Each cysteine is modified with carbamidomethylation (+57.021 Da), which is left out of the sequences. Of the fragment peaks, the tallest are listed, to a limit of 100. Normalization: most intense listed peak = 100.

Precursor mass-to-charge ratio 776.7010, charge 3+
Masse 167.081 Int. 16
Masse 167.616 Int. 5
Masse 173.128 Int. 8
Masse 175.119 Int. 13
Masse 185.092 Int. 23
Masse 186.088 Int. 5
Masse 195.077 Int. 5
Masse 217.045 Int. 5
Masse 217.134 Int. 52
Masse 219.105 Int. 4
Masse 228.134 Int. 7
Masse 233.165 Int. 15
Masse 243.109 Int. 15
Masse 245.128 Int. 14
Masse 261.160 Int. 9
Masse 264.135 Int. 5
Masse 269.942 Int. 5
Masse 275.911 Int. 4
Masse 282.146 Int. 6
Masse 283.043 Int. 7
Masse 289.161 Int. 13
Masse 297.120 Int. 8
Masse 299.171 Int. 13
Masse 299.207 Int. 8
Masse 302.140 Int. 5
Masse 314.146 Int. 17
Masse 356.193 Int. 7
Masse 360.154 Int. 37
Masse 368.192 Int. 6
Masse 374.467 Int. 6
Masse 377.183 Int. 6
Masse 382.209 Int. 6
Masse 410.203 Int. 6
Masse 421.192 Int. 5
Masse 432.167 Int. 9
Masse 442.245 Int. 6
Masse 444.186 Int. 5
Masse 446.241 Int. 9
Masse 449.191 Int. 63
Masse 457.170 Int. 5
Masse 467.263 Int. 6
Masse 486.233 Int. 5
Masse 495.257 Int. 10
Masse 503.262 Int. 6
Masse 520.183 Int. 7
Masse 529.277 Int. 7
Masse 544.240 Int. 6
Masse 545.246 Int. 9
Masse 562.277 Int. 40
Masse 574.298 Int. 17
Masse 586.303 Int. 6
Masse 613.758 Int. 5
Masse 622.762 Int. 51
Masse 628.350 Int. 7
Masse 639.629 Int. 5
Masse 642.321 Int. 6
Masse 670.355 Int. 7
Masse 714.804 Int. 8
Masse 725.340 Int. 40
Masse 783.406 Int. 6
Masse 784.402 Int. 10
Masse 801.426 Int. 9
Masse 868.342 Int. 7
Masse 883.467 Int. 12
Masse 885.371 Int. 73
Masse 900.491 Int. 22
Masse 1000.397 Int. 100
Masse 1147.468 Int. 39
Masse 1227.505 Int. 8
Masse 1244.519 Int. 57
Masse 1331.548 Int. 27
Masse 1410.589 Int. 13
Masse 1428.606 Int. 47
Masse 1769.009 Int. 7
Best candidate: FLQNALGGVPSPFDCYLCNR, 99%
Mods: only the fixed ones; Elemental formula: C103H154N28O30S2; Monoisotopic mass: 2327.0827 Da; Mass error: -0.7 ppm; Share of listed intensity explained: 83%; Protein match: Cystathionine gamma-lyase (CTH, A0A671Z3D7); Residues: 243-262; Neutral mass: 2327.081 Da
Marked peaks: 175.119 = y1, 289.161 = y2, 449.191 = y3, 562.277 = y4, 725.340 = y5, 885.371 = y6, 1000.397 = y7, 1147.468 = y8, 1244.519 = y9, 622.762 = y9^2+, 1331.548 = y10, 1428.606 = y11, 714.804 = y11^2+, 261.160 = b2, 503.262 = b4, 574.298 = b5, 801.426 = b8, 900.491 = b9, 432.167 = y3-17, 545.246 = y4-17, 868.342 = y6-17, 613.758 = y9-18^2+, 1410.589 = y11-18, 486.233 = b4-17, 670.355 = b6-17, 784.402 = b8-17, 883.467 = b9-17, 233.165 = a2, 167.081 = int. PS-18, 185.092 = int. PS, 186.088 = int. NA, 217.134 = int. PF-28, 228.134 = int. LGG, 243.109 = int. QN, 245.128 = int. PF, 264.135 = int. PSP-18, 282.146 = int. PSP, 299.171 = int. NAL, 314.146 = int. QNA, 356.193 = int. LQN, 360.154 = int. PFD, 520.183 = int. PFDC, 544.240 = int. PSPFD

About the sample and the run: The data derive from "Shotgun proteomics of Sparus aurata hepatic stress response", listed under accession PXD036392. The sample under study is from Sparus aurata. Sample conditions: material: liver; trial: net handling; time: 45 days. The enzyme used for digestion was trypsin. MS/MS acquired on Q Exactive.